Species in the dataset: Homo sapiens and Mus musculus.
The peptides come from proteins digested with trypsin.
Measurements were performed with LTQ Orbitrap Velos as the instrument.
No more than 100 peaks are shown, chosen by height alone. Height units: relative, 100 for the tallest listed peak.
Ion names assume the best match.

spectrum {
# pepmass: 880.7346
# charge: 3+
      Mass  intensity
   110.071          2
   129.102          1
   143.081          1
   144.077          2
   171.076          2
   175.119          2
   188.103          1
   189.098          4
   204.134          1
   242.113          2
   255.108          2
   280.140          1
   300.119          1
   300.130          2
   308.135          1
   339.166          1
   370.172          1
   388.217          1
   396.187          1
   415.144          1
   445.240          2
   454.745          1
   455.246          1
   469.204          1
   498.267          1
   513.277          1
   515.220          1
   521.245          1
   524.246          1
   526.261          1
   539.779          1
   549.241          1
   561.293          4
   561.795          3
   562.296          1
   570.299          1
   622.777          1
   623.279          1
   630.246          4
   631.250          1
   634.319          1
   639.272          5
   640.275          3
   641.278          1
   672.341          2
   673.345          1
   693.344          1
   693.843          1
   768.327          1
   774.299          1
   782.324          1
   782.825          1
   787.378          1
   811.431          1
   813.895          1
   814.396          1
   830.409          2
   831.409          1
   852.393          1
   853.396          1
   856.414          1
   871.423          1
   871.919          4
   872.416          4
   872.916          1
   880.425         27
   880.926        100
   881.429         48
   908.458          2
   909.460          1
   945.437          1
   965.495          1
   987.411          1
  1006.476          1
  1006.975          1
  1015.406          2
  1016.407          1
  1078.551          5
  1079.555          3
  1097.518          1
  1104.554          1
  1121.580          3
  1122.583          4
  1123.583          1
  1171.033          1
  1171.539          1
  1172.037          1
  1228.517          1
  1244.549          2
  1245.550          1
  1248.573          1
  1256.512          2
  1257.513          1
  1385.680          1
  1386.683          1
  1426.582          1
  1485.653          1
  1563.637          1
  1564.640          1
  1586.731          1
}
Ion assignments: y2 at 204.134, y4 at 388.217, y5 at 445.240, y9 at 811.431, y10++ at 454.745, y12 at 1078.551, y12++ at 539.779, y15 at 1385.680, y15++ at 693.344, y18++ at 813.895, y23++ at 1006.476, b5 at 515.220, y1-H2O at 129.102, imm H at 110.071, y10++ iso1 at 455.246, y15++ iso1 at 693.843, y18++ iso1 at 814.396, y23++ iso1 at 1006.975, y12 iso1 at 1079.555, y15 iso1 at 1386.683
Best hit: GDRGENGSP[+15.9949]GAP[+15.9949]GAP[+15.9949]GHP[+15.9949]GPP[+15.9949]GPVGPSGK (0.35)